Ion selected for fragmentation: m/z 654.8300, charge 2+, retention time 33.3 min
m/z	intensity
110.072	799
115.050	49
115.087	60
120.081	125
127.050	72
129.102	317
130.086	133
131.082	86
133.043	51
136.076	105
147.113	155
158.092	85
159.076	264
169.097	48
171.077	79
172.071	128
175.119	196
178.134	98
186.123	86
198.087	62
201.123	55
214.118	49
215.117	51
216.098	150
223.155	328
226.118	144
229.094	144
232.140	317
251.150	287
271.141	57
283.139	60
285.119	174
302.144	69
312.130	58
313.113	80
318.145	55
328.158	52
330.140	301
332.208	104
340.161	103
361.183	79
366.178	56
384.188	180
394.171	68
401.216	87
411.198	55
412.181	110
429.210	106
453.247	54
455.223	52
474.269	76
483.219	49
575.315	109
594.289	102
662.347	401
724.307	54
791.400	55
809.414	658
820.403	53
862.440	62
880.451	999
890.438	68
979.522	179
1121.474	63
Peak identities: y1 175.119, y2 232.140, y3 361.183, y4 474.269, y5 575.315, y6 662.347, y7 809.414, y8 880.451, y9 979.522, b2 159.076, b3 216.098, b4 330.140, b5 429.210, y1-NH3 158.092, y2-NH3 215.117, y7-H2O 791.400, y8-H2O 862.440, b3-H2O 198.087, b4-H2O 312.130, b4-NH3 313.113, b5-H2O 411.198, b5-NH3 412.181, b6-NH3 483.219, a2 131.082, a4 302.144, a5 401.216, int(GG) 115.050, int(GN) 172.071, int(NV-CO) 186.123, int(NV) 214.118, int(GGN) 229.094, int(GNV) 271.141, imm(F) 120.081
What it could be:
1. TGGNVAFSTLEGR - 99%
Modifications: none; Elemental formula: C55H89N17O20; Share of listed intensity explained: 57%; Backbone bonds with an ion: 11 of 12; Measured neutral mass: 1307.645 Da; Residues the ladder does not order: T1-G2

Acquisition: The sample was obtained from Homo sapiens. The experiment used HCD for fragmentation.